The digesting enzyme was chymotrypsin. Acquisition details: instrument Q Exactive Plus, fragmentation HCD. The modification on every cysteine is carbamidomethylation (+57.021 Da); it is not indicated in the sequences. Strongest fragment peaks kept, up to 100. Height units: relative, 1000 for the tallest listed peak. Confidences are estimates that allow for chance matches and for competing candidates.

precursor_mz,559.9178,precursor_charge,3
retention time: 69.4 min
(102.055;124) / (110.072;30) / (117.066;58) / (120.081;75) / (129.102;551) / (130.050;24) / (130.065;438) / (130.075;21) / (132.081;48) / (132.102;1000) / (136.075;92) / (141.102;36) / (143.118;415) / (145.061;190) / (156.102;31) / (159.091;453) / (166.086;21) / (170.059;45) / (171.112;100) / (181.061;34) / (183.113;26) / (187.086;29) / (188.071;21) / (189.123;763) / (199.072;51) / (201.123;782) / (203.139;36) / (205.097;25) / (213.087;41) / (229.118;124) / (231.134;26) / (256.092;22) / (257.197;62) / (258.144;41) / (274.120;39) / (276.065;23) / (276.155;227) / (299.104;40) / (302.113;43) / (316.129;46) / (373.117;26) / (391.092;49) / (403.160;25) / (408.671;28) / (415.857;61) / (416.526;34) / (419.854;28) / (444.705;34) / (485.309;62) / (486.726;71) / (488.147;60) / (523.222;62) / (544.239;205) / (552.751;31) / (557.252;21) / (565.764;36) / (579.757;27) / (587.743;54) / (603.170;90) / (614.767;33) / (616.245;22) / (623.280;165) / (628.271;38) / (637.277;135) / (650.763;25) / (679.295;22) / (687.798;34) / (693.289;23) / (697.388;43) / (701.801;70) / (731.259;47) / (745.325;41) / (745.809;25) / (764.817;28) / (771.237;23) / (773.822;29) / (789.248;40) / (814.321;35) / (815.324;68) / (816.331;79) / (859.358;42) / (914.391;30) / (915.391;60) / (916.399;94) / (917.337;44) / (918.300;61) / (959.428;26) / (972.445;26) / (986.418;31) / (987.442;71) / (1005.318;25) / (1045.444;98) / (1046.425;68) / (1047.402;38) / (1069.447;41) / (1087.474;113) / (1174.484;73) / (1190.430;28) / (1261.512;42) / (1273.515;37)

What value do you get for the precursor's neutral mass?
By the relation M = (m/z − 1.00728) × 3, M is 1676.732 Da.

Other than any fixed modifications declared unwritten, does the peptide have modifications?
No, none to report.

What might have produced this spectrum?
- DIKKPDCDDWESGL	99%

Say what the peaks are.
132.102 y1 | 189.123 y2 | 276.155 y3 | 229.118 b2 | 485.309 b4 | 697.388 b6 | 972.445 b8 | 486.726 b8++ | 1087.474 b9 | 544.239 b9++ | 637.277 b10++ | 701.801 b11++ | 773.822 b13++ | 171.112 y2-H2O | 258.144 y3-H2O | 628.271 b10-H2O++ | 693.289 b11-NH3++ | 764.817 b13-H2O++ | 201.123 a2 | 117.066 int(SG-CO) | 145.061 int(SG) | 213.087 int(PD) | 257.197 int(KK) | 274.120 int(DW-CO) | 276.065 int(DC) | 302.113 int(DW) | 316.129 int(WE) | 373.117 int(PDC) | 391.092 int(DCD) | 403.160 int(WES) | 488.147 int(PDCD) | 603.170 int(PDCDD) | 789.248 int(PDCDDW) | 102.055 immonium E | 159.091 immonium W

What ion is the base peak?
m/z 132.102 is labelled y1, which refers to the last residue (L), charge 1+.

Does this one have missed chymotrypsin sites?
1, located after W10.

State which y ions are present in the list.
y1, y2 and y3.